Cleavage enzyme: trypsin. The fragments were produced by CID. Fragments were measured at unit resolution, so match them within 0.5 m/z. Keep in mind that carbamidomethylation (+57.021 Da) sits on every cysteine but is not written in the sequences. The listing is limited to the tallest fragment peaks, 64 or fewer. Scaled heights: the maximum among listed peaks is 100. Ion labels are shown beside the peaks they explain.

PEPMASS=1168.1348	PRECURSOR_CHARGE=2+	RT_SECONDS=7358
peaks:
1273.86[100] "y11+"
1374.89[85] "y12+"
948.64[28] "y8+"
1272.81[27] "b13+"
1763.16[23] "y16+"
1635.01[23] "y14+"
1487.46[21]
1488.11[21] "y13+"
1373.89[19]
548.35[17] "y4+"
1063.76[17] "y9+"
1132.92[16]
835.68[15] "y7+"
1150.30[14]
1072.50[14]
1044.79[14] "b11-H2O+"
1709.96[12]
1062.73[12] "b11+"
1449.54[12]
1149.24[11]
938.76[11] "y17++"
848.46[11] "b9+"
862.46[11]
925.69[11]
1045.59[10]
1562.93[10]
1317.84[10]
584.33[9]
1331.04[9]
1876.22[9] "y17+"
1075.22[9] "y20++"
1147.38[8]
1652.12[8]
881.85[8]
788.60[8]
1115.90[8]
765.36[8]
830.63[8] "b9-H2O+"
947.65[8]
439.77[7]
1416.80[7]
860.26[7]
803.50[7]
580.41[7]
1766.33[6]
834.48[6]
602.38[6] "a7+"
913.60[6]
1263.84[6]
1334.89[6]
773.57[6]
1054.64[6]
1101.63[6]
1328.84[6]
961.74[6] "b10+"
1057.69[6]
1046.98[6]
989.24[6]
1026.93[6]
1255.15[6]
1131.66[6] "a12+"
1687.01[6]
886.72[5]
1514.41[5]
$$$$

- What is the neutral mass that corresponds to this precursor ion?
  In daltons, 2334.255, from (m/z − 1.00728) × 2.

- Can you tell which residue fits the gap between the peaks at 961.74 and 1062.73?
  Difference 100.99, in line with threonine (T) (residue mass 101.05).

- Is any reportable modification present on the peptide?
  Yes. Present: a heavy SILAC label on K19 and a heavy SILAC label on R22.

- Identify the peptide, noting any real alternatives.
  {"VSSGELGAFITPIDITADK(+8)INR(+10)": "99%"}

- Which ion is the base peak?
  The annotation at m/z 1273.86 is y11+, which stands for the last 11 residues (PIDITADKINR), charge 1+.

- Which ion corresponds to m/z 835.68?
  The ion at m/z 835.68 is y7+, corresponding to the last 7 residues (TADKINR), charge 1+.

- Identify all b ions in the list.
  b9, b10, b11 and b13.